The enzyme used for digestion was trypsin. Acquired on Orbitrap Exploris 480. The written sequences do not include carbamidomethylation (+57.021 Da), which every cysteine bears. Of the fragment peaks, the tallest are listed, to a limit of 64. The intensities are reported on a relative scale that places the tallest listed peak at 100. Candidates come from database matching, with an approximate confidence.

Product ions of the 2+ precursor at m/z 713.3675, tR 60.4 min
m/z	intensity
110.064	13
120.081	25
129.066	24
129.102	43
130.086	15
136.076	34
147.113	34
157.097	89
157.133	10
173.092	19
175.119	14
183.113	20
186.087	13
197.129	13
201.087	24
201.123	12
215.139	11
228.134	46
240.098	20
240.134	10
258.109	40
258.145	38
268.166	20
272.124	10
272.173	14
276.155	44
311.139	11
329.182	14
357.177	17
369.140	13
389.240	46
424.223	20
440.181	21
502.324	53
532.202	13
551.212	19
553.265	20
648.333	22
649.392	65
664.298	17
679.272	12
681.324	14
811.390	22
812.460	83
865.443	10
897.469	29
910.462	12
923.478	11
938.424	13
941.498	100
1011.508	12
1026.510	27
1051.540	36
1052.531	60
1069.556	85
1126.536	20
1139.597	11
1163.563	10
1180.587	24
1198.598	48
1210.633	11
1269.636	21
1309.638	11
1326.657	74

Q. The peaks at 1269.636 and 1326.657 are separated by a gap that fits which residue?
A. The peaks are 57.021 apart, matching glycine (G) with residue mass 57.021.

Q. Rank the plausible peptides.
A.
1. VGAEQEYFLIEK | high

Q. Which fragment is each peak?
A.
- 147.11: y1
- 276.16: y2
- 389.24: y3
- 502.32: y4
- 649.39: y5
- 812.46: y6
- 941.50: y7
- 1069.56: y8
- 1198.60: y9
- 1269.64: y10
- 1326.66: y11
- 157.10: b2
- 228.13: b3
- 357.18: b4
- 130.09: y1-NH3
- 258.15: y2-H2O
- 923.48: y7-H2O
- 1051.54: y8-H2O
- 1052.53: y8-NH3
- 1180.59: y9-H2O
- 1309.64: y11-NH3
- 129.10: a2
- 329.18: a4
- 129.07: int. GA
- 173.09: int. AE-CO
- 201.09: int. AE
- 240.10: int. EQ-H2O
- 258.11: int. EQ
- 311.14: int. YF
- 424.22: int. YFL
- 440.18: int. EYF
- 553.27: int. EYFL
- 120.08: imm. F
- 136.08: imm. Y

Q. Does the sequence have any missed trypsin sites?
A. No, none.

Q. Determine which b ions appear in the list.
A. b2, b3 and b4.

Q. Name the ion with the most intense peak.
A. The ion at m/z 941.498 is y7, corresponding to the last 7 residues (EYFLIEK), charge 1+.